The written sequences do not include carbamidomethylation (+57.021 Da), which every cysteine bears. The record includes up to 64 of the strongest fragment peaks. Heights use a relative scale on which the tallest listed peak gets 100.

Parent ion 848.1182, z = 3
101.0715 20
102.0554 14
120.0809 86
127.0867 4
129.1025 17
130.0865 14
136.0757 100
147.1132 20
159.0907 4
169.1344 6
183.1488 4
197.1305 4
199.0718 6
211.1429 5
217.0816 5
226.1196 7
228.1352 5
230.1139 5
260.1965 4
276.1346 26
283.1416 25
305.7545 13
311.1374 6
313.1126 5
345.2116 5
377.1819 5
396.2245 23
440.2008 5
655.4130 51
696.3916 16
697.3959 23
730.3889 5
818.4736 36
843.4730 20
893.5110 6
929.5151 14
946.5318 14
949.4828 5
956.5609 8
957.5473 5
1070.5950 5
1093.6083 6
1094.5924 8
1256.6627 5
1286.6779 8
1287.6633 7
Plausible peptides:
  IPQPLFFINSEYFQYPANIIK - 99%
Molecular formula: C125H180N26O31
Calculated mass: 2541.3308 Da
Precursor error: +0.8 ppm
Backbone bonds with an ion: 11 of 20
Protein: Platelet-activating factor acetylhydrolase (PLA2G7, Q13093)
Position in protein: 310-330
Marked peaks:
136.0757 → immonium Y
120.0809 → immonium F
655.4130 → y6
818.4736 → y7
276.1346 → int(FQ)
283.1416 → int(PAN)
396.2245 → int(PANI)
147.1132 → y1
843.4730 → b7
101.0715 → immonium Q
129.1025 → y1-18
102.0554 → immonium E
946.5318 → y8
929.5151 → y8-17
130.0865 → y1-17
1286.6779 → b11
956.5609 → b8
226.1196 → int(PQ)
1093.6083 → y9
311.1374 → int(YF)
199.0718 → int(SE-18)
211.1429 → b2
217.0816 → int(SE)
730.3889 → int(PQPLFF)
1070.5950 → b9
1256.6627 → y10
228.1352 → int(IN)
260.1965 → y2
183.1488 → a2

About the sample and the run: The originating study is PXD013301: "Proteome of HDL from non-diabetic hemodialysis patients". The sample was prepared from Homo sapiens. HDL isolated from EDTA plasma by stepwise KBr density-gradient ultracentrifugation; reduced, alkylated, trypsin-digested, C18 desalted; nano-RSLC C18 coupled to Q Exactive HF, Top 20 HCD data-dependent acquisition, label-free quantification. Peptides were produced with trypsin as the protease.